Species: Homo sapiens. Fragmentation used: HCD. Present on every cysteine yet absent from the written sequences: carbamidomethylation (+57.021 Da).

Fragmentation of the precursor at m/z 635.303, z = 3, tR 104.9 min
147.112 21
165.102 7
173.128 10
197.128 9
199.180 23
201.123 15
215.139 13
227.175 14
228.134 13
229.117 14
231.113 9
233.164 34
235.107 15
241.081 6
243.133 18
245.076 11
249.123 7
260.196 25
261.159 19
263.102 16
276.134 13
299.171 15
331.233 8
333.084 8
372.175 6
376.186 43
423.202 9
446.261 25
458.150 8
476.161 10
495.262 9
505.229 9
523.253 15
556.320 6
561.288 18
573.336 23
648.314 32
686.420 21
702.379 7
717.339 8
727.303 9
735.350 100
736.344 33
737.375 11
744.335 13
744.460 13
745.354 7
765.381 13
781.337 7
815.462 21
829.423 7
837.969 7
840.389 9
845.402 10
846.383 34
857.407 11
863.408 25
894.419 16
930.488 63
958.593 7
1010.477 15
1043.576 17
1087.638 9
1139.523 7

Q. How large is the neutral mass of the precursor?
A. 1902.887 Da, obtained as 3 × (m/z − 1.00728).

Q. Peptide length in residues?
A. The peptide is 16 residues long.

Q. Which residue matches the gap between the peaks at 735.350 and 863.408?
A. For a gap of 128.058, the match is glutamine (Q), with residue mass 128.059.

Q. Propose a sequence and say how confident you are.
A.
1. FLDFLEEFQSSDGEIK	99%

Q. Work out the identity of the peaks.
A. y1 (147.112), y2 (260.196), y4 (446.261), y5 (561.288), y6 (648.314), y7 (735.350), y8 (863.408), y9 (1010.477), y10 (1139.523), b2 (261.159), b3 (376.186), b4 (523.253), b6 (765.381), b7 (894.419), y7-H2O (717.339), y8-H2O (845.402), y8-NH3 (846.383), y8-H2O²⁺ (423.202), a2 (233.164), a4 (495.262), internal LD-CO (201.123), internal LE-CO (215.139), internal LD (229.117), internal DF-CO (235.107), internal LE (243.133), internal DF (263.102), internal FQ (276.134), internal LEE (372.175), internal DFLE (505.229)

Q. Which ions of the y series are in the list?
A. y1, y2, y4, y5, y6, y7, y8, y9 and y10.

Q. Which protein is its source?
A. DNA replication licensing factor MCM6 (MCM6, Q14566), residues 30 to 45.